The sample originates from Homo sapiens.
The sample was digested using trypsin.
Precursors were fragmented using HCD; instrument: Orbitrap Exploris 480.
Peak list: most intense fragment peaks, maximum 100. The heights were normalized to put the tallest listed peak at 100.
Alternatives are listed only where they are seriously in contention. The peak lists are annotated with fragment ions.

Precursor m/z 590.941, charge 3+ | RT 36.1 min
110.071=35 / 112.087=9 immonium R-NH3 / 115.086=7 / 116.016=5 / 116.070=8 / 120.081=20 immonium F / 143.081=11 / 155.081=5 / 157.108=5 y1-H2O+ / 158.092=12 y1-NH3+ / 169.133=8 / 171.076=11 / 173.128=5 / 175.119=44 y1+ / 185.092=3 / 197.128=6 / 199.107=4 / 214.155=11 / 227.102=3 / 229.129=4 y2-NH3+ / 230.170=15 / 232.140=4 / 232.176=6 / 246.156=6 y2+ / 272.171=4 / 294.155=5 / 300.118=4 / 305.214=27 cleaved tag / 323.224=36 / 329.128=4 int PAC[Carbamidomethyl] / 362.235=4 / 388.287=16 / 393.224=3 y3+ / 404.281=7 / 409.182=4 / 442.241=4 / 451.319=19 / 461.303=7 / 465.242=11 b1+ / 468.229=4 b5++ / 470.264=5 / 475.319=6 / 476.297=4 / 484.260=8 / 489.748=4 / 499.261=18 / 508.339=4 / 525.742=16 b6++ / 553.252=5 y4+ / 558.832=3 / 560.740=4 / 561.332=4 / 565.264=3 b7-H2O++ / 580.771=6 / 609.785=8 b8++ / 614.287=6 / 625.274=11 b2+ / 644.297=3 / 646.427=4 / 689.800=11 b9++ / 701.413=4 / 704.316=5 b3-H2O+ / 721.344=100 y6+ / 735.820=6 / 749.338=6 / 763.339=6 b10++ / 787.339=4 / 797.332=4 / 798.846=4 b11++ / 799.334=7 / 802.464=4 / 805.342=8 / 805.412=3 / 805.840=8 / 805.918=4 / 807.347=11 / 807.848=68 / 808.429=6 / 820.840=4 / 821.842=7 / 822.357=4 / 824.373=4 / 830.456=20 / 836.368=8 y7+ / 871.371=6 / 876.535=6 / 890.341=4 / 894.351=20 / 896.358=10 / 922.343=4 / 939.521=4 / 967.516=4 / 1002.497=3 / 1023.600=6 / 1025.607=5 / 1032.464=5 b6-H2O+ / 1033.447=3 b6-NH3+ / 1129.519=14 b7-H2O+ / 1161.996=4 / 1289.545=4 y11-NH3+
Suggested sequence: [TMTpro]-C[Carbamidomethyl]C[Carbamidomethyl]PGRDPAC[Carbamidomethyl]FAR
Estimated probability: 0.99
Other possibilities: none
Chemical formula: C66[13C]7H116N22[15N]2O21S3 | Backbone bonds with an ion: 8 of 11 | Species: Homo sapiens | Precursor neutral mass: 1769.801 Da | Stretches of unproven order: P3-R5, P7-A8